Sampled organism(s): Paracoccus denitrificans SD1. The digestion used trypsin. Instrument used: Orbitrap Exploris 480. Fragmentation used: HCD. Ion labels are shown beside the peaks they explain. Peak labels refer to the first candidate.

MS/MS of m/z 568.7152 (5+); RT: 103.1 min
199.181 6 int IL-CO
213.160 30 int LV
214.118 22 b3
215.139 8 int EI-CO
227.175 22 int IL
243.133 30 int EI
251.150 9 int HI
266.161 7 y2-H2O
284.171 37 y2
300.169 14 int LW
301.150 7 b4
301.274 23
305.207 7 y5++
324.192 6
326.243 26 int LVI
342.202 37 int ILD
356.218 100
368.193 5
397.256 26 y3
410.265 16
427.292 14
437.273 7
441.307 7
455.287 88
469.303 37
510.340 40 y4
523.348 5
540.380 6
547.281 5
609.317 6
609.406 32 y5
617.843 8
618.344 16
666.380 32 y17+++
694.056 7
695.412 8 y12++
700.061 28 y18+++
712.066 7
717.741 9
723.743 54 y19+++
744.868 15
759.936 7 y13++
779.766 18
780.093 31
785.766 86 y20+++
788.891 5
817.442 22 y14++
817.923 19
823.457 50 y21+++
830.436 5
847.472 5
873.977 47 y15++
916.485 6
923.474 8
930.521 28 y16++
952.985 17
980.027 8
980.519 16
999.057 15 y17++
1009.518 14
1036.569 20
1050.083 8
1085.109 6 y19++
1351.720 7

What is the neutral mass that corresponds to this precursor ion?
The expression (m/z − 1.00728) × 5 evaluates to 2838.540 Da.

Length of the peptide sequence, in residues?
26 amino acid residues.

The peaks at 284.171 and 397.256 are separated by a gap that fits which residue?
A difference of 113.085 is observed; it matches leucine or isoleucine (L/I), residue mass 113.084.

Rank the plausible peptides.
GGVSALWATHILDEIRPEDGLVILHK, probability 0.99

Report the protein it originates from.
ABC transporter related protein (Pden_0029, A1AY02), residues 185 to 210.

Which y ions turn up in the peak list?
y2, y3, y4, y5, y12, y13, y14, y15, y16, y17, y18, y19, y20 and y21.